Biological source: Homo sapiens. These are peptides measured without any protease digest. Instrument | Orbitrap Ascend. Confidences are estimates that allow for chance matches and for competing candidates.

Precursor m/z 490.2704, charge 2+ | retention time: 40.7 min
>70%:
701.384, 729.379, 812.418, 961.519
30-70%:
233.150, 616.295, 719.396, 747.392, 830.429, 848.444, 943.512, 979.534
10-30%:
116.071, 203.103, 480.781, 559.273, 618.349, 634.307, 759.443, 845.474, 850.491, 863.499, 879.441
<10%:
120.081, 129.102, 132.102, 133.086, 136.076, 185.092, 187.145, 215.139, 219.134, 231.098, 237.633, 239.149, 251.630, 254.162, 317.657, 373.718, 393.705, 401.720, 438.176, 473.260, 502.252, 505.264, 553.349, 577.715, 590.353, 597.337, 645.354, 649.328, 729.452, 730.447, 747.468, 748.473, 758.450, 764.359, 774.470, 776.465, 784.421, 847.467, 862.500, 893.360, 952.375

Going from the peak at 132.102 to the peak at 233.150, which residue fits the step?
A residue mass of 101.048, that of threonine (T), matches the observed gap of 101.048.

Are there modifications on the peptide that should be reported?
None to report.

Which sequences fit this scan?
* EPRHGGLTL	firm, 99%

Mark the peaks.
{"b7-H2O": 729.379, "b6-H2O": 616.295, "b8-H2O": 830.429, "b7": 747.392, "y2": 233.150, "a7": 719.396, "b8": 848.444, "precursor": 979.534, "y8": 850.491, "b6": 634.307, "int(PRHGGL)": 618.349, "b5-H2O": 559.273, "y2-H2O": 215.139, "y1": 132.102, "b4-H2O": 502.252, "b6^2": 317.657, "int(PRHGG)": 505.264, "y6": 597.337, "b4-H2O^2": 251.630}

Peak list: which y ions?
y1, y2, y6 and y8.

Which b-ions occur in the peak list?
b6, b7 and b8.